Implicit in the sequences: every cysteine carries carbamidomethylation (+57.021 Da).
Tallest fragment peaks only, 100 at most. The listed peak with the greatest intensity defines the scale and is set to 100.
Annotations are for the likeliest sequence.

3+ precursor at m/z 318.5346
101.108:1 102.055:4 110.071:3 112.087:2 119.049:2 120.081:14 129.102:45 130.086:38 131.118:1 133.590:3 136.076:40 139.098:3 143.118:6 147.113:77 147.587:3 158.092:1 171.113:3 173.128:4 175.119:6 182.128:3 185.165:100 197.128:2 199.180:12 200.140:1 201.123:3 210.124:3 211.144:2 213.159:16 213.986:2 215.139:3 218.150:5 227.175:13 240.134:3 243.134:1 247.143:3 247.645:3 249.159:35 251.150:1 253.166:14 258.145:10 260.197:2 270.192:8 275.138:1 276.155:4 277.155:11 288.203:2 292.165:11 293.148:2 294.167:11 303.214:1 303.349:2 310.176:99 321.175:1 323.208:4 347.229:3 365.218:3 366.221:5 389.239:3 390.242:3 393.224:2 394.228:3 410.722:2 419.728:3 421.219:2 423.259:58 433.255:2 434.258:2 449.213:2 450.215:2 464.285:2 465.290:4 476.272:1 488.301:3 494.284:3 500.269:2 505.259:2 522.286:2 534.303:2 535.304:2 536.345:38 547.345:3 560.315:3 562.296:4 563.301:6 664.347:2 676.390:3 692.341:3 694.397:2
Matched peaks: 147.113 (y1 +K) | 260.197 (y2 +I) | 347.229 (y3 +S) | 547.345 (y5 +SL) | 294.167 (b2 +RH) | 147.587 (b2(2+)) | 494.284 (b4 +LS) | 247.645 (b4(2+)) | 694.397 (b6 +LS) | 129.102 (y1-H2O) | 130.086 (y1-NH3) | 390.242 (y7-H2O(2+)) | 276.155 (b2-H2O) | 389.239 (b3-H2O) | 476.272 (b4-H2O) | 676.390 (b6-H2O) | 101.108 (Imm-K) | 110.071 (Imm-H) | 112.087 (Imm-R-NH3)
Best candidate: RHLSLSIK (prob. 0.99)
Explained intensity: 25%
Backbone bonds with an ion: 6 of 7
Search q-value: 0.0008
Order taken from the database: R1-H2

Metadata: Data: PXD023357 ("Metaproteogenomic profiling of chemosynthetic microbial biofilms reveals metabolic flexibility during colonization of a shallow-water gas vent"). Recorded for this sample: organism: microbial mat metagenome (Epsilon- and Gammaproteobacteria); material: filamentous microbial biofilm; setting: shallow-water marine gas vent, about 3 m depth; extract: total protein, Laemmli buffer and urea, in-gel trypsin digest; method: label-free nanoLC-MS/MS, C18, Q Exactive HF, data-dependent acquisition. The digesting enzyme was trypsin.